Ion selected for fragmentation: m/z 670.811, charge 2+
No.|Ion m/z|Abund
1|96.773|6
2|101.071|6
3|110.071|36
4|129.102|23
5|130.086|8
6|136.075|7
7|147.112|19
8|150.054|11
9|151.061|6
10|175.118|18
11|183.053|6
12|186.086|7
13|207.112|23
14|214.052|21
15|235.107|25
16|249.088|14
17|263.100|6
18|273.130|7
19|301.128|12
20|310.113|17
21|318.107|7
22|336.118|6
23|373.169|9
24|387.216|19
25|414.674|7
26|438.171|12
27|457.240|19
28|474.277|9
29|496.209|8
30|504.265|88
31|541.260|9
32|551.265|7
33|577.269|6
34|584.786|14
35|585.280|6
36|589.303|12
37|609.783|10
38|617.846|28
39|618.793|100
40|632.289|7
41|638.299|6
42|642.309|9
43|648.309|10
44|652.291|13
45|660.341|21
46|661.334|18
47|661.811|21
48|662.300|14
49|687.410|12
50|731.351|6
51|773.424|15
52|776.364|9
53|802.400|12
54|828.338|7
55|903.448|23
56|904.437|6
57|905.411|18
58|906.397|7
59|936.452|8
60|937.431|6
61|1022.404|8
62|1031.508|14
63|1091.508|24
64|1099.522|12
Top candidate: DGHQTAVEDVNR
Match probability: 0.99
Other possibilities: none
Molecular formula: C53H85N19O22 | Calculated monoisotopic mass: 1339.6117 Da | Bonds covered: 5 of 11 | Precursor neutral mass: 1339.607 Da
Peaks accounted for:
175.118 y1
802.400 y7
903.448 y8
1031.508 y9
584.786 y10++
310.113 b3
438.171 b4
661.811 prec-H2O++
662.300 prec-NH3++
101.071 imm(Q)
110.071 imm(H)

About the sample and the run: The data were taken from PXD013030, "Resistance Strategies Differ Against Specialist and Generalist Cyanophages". Conditions of this sample: organism: Synechococcus; treatment: cyanophage infection. Proteins were proteolysed with trypsin. The fragmentation method was HCD, and the measurements were made on Q Exactive.